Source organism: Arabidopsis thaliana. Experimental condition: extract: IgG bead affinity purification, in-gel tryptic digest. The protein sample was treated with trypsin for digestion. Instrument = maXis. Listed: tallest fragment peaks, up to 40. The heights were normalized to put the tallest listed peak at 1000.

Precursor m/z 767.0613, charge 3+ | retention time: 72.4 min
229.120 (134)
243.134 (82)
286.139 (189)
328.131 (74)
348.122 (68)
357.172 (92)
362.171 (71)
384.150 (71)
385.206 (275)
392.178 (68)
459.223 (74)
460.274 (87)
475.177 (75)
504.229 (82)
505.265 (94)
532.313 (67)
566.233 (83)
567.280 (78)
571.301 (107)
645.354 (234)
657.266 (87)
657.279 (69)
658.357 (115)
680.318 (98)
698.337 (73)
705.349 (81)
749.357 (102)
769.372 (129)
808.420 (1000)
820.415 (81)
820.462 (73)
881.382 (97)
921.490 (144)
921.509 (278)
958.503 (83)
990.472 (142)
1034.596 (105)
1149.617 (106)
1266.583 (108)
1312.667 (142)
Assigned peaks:
mz,ion
460.274,y4
645.354,y6 +NA
808.420,y7 +Y
921.509,y8 +I
1034.596,y9 +L
1149.617,y10 +D
1312.667,y11 +Y
286.139,b3 +GVE
385.206,b4 +V
571.301,b6 +VS
769.372,b8-H2O
243.134,int(EL)
392.178,int(YDL)
505.265,int(YDLI)
Top candidate: GVEVVSESTVYDLIYNAELAK
Match probability: 99%
Modifications: none
Theoretical neutral mass: 2298.1631 Da
Bonds covered: 10 of 20
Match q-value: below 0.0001
Observed mass: 2298.162 Da
Stretches of unproven order: G1-E3, V5-S6, E7-V10, N16-A17, E18-K21